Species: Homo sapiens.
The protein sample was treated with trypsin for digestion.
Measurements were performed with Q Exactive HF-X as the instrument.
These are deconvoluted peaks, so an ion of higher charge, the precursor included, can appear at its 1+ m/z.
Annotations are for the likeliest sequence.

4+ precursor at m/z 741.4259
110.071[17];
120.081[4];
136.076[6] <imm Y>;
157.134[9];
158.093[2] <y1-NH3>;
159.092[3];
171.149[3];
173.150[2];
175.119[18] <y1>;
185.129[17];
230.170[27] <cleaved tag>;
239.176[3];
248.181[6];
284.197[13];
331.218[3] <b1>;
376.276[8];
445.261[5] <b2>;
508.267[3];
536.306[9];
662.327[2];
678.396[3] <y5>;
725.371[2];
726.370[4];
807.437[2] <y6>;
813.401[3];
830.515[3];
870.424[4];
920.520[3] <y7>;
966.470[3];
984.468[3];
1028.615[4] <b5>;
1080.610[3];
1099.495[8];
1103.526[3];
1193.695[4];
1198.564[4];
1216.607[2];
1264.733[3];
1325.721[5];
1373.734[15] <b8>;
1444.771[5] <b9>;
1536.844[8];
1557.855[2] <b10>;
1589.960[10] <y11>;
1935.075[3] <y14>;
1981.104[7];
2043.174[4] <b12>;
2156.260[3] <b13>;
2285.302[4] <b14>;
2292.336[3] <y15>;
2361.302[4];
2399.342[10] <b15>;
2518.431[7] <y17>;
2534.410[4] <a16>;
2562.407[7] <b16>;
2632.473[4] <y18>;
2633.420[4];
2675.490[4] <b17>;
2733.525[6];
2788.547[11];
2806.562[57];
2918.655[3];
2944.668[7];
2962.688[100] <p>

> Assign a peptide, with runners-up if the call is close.
(tmt)-TNPEK(tmt)TEDALQK(tmt)IENYLLR (confidence 0.99)

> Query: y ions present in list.
y1, y5, y6, y7, y11, y14, y15, y17 and y18.

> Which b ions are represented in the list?
b1, b2, b5, b8, b9, b10, b12, b13, b14, b15, b16 and b17.

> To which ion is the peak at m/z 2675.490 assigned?
Assignment for m/z 2675.490: b17, i.e. the first 17 residues (TNPEKTEDALQKIENYL), charge 1+.